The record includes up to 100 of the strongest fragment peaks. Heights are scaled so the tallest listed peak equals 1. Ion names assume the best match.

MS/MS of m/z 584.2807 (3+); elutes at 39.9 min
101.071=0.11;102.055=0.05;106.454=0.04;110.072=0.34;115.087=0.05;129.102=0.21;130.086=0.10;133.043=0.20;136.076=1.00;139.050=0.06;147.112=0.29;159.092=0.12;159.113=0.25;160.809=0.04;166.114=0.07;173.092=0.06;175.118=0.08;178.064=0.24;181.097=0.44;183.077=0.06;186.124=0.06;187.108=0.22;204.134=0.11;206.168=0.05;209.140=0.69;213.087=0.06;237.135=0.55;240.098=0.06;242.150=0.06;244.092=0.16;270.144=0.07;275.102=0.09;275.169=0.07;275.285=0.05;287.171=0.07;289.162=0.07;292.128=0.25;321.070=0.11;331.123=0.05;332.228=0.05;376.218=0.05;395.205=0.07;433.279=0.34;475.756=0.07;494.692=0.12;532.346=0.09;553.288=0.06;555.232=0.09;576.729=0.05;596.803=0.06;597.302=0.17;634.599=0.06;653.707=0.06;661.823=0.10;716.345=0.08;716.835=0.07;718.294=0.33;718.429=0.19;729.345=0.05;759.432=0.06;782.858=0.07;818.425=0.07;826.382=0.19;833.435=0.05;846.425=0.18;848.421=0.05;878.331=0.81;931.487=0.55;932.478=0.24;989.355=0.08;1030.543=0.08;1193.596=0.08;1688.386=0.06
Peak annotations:
m/z 147.112: y(1)
m/z 332.228: y(2)
m/z 433.279: y(3)
m/z 532.346: y(4)
m/z 718.429: y(5)
m/z 833.435: y(6)
m/z 553.288: y(9) 2+
m/z 596.803: y(10) 2+
m/z 782.858: y(13) 2+
m/z 826.382: y(14) 2+
m/z 187.108: b(2)
m/z 129.102: y(1)-H2O
m/z 130.086: y(1)-NH3
m/z 716.345: y(12)-H2O 2+
m/z 716.835: y(12)-NH3 2+
m/z 159.113: a(2)
m/z 101.071: Imm-Q
m/z 102.055: Imm-E
m/z 159.092: Imm-W
Best hit: VSDQESSNADWVTK[Carbamidomethyl]K
Confidence: leaning
Could also be: nothing close
Neutral mass: 1749.820 Da

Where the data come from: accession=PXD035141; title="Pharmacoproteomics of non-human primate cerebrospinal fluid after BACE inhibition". Origin (species): Macaca mulatta. Conditions of this sample: material: cerebrospinal fluid. Peptides were generated by digestion with trypsin. Spectra were recorded on Q Exactive using HCD fragmentation.